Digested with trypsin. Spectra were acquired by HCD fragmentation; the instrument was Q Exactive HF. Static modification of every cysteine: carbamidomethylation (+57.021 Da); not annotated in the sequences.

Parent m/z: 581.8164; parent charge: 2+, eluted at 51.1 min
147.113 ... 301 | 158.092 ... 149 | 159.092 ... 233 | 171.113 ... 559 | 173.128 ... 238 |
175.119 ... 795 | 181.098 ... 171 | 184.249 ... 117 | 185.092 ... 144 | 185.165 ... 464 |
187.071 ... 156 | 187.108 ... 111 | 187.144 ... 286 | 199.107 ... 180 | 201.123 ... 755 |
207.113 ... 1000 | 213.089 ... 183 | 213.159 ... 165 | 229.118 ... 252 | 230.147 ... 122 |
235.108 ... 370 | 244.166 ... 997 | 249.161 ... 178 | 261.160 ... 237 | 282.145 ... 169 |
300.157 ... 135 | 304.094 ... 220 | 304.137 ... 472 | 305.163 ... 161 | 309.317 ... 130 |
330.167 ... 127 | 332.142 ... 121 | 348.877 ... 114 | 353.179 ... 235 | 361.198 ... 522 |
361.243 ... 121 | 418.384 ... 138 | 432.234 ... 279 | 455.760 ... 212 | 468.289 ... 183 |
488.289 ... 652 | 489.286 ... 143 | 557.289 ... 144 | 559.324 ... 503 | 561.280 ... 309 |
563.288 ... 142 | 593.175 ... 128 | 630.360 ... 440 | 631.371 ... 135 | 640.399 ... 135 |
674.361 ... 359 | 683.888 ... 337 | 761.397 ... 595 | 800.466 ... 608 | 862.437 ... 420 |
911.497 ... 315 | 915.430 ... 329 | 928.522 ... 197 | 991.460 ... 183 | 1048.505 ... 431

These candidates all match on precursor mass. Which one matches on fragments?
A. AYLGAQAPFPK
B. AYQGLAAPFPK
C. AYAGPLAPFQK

Final answer: B, AYQGLAAPFPK. Matched b and y fragment ions: 6 for A, 8 for B and 4 for C.

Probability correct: 99%
Identified fragments: y(1) (147.113), a(2) (207.113), b(2) (235.108), y(2) (244.166), y(4) (488.289), y(5) (559.324), y(6) (630.360), y(8) (800.466), y(9)-NH3 (911.497), y(9) (928.522)